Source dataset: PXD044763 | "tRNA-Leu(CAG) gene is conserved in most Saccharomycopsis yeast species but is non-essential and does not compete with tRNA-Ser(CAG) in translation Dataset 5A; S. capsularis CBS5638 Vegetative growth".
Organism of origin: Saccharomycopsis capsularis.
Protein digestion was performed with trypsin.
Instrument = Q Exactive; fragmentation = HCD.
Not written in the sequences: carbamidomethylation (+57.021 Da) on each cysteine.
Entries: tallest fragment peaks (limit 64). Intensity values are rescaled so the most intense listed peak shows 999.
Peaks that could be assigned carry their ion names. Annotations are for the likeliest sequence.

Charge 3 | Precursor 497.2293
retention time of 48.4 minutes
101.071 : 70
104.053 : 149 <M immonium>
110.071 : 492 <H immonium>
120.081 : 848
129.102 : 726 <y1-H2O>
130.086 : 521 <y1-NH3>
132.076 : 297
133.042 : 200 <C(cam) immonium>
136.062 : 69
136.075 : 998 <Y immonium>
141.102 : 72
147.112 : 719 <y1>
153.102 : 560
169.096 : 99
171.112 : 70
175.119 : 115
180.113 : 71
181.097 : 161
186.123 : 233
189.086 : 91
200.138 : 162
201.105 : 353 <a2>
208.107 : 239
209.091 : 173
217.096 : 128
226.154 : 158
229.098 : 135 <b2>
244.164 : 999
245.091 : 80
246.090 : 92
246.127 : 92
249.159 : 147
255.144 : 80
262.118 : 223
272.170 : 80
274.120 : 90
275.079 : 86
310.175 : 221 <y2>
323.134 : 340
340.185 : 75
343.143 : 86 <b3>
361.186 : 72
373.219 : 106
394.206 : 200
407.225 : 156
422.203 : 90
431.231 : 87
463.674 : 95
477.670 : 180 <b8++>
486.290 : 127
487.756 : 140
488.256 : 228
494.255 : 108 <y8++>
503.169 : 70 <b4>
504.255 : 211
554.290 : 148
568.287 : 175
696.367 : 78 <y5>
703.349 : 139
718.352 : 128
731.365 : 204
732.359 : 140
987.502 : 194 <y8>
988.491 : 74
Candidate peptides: {"PMNCPGHCLIYK": 0.99}
Theoretical neutral mass: 1488.6676 Da | Error: -1.0 ppm | Explained intensity: 38% | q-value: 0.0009 | Precursor neutral mass: 1488.666 Da | Stretches of unproven order: P1-M2, P5-H7